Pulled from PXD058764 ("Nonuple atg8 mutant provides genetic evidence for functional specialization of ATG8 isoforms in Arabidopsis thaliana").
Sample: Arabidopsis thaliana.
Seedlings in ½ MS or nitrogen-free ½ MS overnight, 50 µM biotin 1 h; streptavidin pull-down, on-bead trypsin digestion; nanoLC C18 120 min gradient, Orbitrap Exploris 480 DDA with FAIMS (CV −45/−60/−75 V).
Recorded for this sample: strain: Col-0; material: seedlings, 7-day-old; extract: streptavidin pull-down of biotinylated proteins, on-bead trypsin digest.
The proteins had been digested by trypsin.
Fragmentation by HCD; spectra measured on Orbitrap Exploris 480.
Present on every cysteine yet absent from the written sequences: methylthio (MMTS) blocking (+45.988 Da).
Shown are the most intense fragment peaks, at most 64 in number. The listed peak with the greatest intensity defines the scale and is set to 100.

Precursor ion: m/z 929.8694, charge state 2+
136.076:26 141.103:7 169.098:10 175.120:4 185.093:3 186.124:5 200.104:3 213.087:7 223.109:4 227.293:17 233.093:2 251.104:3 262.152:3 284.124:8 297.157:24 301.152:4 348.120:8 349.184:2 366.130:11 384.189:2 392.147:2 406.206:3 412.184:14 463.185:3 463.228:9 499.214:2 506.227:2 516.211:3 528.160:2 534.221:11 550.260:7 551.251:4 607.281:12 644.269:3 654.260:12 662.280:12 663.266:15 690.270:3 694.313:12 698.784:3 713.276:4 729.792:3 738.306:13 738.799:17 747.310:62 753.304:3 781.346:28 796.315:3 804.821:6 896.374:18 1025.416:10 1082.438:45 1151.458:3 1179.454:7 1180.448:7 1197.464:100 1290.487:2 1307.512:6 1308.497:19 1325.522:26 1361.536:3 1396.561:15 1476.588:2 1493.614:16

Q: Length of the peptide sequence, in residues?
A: It contains 19 residues.

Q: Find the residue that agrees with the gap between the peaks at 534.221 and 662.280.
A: They sit 128.059 apart, and that matches glutamine (Q) (residue mass 128.059).

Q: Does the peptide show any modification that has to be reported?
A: Yes, this peptide carries deamidation on N7.

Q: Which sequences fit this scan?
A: YSDPAQN(+0.98)GEDSSGSGGSSR
Estimated probability: 99%

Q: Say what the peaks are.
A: 136.076 imm(Y), 141.103 int(PA-CO), 169.098 int(PA), 175.120 y1, 185.093 int(DP-CO), 200.104 int(AQ), 213.087 int(DP), 223.109 a2, 233.093 b2-H2O, 251.104 b2, 262.152 y2, 284.124 int(DPA), 297.157 int(PAQ), 348.120 b3-H2O, 349.184 y3, 366.130 b3, 406.206 y4, 412.184 int(DPAQ), 463.185 b4, 463.228 y5, 506.227 a5, 516.211 b5-H2O, 534.221 b5, 550.260 y6, 607.281 y7, 644.269 b6-H2O, 654.260 y14-H2O 2+, 662.280 b6, 663.266 y14 2+, 690.270 y15-NH3 2+, 694.313 y8, 698.784 y15 2+, 738.306 y16-H2O 2+, 738.799 y16-NH3 2+, 747.310 y16 2+, 781.346 y9, 796.315 y17-NH3 2+, 804.821 y17 2+, 896.374 y10, 1025.416 y11, 1082.438 y12, 1179.454 y13-H2O, 1180.448 y13-NH3, 1197.464 y13, 1307.512 y14-H2O, 1308.497 y14-NH3, 1325.522 y14, 1396.561 y15, 1476.588 y16-NH3, 1493.614 y16